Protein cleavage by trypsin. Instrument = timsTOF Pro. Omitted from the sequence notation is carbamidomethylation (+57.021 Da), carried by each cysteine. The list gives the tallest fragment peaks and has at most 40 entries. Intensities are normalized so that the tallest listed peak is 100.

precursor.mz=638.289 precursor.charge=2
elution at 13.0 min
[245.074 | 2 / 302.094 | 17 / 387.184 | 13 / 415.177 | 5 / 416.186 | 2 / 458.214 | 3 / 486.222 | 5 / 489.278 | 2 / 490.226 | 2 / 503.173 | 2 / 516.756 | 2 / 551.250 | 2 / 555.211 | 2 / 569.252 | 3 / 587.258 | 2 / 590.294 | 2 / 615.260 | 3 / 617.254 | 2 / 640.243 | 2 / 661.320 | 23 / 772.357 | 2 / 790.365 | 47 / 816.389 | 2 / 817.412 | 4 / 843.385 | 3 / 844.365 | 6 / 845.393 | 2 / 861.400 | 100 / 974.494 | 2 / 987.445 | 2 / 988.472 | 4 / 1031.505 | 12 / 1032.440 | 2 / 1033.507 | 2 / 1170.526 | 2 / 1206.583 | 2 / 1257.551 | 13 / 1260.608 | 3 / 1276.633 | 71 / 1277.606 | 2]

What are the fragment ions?
mz,ion
489.278,y5
661.320,y7 +GD
790.365,y8 +E
861.400,y9 +A
974.494,y10 +I
1031.505,y11 +G
245.074,b2 +DE
302.094,b3 +G
415.177,b4 +I
486.222,b5 +A
615.260,b6 +E
772.357,y8-H2O
843.385,y9-H2O
844.365,y9-NH3
387.184,a4

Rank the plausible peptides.
DEGIAEGDTAAAR, probability 99%